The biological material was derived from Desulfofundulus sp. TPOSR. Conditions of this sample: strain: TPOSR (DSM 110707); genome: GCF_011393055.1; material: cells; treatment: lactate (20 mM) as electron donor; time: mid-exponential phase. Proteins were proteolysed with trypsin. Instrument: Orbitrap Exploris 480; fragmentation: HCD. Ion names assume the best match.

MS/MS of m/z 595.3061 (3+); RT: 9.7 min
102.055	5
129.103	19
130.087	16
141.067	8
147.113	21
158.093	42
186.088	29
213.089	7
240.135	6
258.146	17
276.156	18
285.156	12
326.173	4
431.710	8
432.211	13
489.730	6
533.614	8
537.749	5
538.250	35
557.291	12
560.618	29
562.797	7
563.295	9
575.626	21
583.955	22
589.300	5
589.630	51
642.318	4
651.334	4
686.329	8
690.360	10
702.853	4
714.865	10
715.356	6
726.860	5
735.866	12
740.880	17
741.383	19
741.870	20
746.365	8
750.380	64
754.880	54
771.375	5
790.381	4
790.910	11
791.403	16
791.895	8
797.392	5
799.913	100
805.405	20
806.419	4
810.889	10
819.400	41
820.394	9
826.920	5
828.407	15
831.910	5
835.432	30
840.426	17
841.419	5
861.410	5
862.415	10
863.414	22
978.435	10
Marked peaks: 799.913 y_13^2, 750.380 y_12^2, 754.880 b_13^2, 589.630 prec-17^3, 158.093 a_2, 819.400 b_14^2, 835.432 y_14^2, 186.088 b_2, 147.113 y_1, 741.870 y_12-17^2, 129.103 y_1-18, 276.156 y_2, 258.146 y_2-18, 130.087 y_1-17, 791.403 y_13-17^2, 557.291 y_14^3, 285.156 b_3, 790.910 y_13-18^2, 810.889 b_14-17^2, 690.360 b_12^2, 714.865 y_11^2, 533.614 y_13^3, 746.365 b_13-17^2, 826.920 y_14-17^2, 589.300 prec-18^3, 102.055 imm(E), 642.318 y_10-17^2
Matches:
1. NAVAQVRPREEEEEK 99%
Precursor error: +5.8 ppm; Bond coverage: 7 of 14; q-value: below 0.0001; Source protein: Preprotein translocase subunit YajC (SAMN02745219_01929, A0A1M6H7J4); Neutral mass: 1782.896 Da